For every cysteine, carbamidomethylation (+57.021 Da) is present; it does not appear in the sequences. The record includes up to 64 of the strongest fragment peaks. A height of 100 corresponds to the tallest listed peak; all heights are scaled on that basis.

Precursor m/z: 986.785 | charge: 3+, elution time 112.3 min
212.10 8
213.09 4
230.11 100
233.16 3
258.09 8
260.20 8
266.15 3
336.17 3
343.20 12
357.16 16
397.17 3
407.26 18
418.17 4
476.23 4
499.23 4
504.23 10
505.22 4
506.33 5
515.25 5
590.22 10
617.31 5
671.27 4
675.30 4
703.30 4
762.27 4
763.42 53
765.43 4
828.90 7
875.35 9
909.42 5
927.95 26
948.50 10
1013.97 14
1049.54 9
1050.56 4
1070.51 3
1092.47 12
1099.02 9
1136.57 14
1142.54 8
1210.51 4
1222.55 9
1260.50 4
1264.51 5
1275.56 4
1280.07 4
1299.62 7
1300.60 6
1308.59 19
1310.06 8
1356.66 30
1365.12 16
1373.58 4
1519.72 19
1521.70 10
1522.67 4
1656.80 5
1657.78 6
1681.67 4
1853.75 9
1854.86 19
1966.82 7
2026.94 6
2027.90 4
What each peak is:
- y2+ +IK, 260.20
- y3+ +F, 407.26
- y4+ +V, 506.33
- y6+ +PC, 763.42
- y8+ +GQ, 948.50
- y9+ +T, 1049.54
- y10+ +S, 1136.57
- y12+ +GY, 1356.66
- y13+ +Y, 1519.72
- y14++ +H, 828.90
- y16++ +PT, 927.95
- y18+ +GD, 2026.94
- y18++, 1013.97
- y19++ +I, 1070.51
- y20++ +G, 1099.02
- y21++ +S, 1142.54
- y22++ +C, 1222.55
- y23++ +D, 1280.07
- y24++ +G, 1308.59
- y25++ +L, 1365.12
- b2+ +TQ, 230.11
- b3+ +L, 343.20
- b5+ +GD, 515.25
- b2-H2O+, 212.10
- b2-NH3+, 213.09
- internal-PC, 258.09
- internal-PTH, 336.17
- internal-PCV, 357.16
- internal-CSGI, 418.17
- internal-PTHY, 499.23
- internal-PCVF, 504.23
- internal-PCVFI, 617.31
Proposed peptide: TQLGDCSGIGDPTHYGYSTGQPCVFIK
P(correct): 99%
Monoisotopic mass: 2957.3324 Da; Intensity explained: 71%; From protein: Sodium/potassium-transporting ATPase subunit beta-2 (Atp1b2, P14231); Location: 155-181; Protein's organism: Mus musculus

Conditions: Taxon: Mus musculus. Sample conditions: genotype: wild type. Proteolysis: trypsin. Precursors were fragmented using HCD; instrument: Q Exactive Plus.